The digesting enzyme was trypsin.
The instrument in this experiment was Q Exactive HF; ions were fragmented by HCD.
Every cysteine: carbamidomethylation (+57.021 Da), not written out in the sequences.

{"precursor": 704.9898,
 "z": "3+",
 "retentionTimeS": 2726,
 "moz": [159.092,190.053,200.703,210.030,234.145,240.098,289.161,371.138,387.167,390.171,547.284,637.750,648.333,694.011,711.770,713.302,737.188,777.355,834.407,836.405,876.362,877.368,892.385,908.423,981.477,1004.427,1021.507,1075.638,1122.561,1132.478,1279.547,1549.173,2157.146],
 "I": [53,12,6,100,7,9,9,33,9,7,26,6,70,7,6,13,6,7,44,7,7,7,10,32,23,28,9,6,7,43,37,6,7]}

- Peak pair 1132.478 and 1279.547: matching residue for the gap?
  Observed 147.069, residue mass 147.068, matched to phenylalanine (F).

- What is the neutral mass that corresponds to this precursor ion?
  2111.948 Da, from (m/z − 1.00728) × 3.

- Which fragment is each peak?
  y7	648.33
imm W	159.09
y8	834.41
b9	1132.48
b10	1279.55
b3	371.14
b8	1004.43
y6	547.28
y9	981.48
b6	713.30
b7 isotope	877.37
b7	876.36
y2	234.15
y14++	836.41

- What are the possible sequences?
  [-17.0265]-QVCADRYQQFWTAGNASK
Confidence: firm, 99%

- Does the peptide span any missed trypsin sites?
  1 found, after R6.

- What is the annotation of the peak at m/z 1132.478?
  You are looking at b9 at m/z 1132.478, which corresponds to the first 9 residues (QVCADRYQQ), charge 1+.

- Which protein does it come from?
  Fructose-bisphosphate aldolase class 2 (fbaA, Q55664), residues 314 to 331.

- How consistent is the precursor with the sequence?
  Error in ppm: -0.4 (calculated m/z 704.9901).